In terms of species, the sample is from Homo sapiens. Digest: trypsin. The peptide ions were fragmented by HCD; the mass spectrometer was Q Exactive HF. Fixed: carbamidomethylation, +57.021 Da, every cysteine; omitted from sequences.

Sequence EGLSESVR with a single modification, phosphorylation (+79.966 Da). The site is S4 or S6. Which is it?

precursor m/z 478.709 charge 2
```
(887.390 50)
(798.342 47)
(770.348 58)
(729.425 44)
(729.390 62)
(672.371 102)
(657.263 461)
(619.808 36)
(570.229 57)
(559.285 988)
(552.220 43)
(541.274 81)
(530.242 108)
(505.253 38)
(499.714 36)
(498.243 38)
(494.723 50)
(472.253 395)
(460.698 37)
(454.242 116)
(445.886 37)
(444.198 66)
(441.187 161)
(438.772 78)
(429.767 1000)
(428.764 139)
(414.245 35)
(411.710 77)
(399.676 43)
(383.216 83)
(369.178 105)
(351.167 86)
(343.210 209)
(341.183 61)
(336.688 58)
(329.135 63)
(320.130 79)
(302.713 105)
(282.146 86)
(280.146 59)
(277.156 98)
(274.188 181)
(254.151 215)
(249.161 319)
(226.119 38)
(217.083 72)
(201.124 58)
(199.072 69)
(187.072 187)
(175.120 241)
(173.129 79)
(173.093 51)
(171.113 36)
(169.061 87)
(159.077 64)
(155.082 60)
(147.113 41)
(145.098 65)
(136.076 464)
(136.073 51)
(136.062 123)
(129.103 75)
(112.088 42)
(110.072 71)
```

The site is S6, and the peptide is written EGLSES[Phospho]VR. The signal assigned to y3 at 441.187 and y4 at 570.229 is compatible with S6 and not with S4.

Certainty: very high
Annotation: immonium R-NH3 112.088, a2 159.077, b2-H2O 169.061, GL internal 171.113, LS-CO internal 173.129, y1 175.120, b2 187.072, SE-H2O internal 199.072, LS internal 201.124, SE internal 217.083, y2 274.188, y5-H3PO4++ 280.146, b3-H2O 282.146, y5-H2O++ 320.130, y5++ 329.135, y6-H3PO4++ 336.688, y3-H3PO4 343.210, b4-H2O 369.178, y3 441.187, y4-H3PO4 472.253, y4-H2O 552.220, y5-H3PO4 559.285, y4 570.229, y5 657.263, y6-H3PO4 672.371, y7-H3PO4 729.390, y6 770.348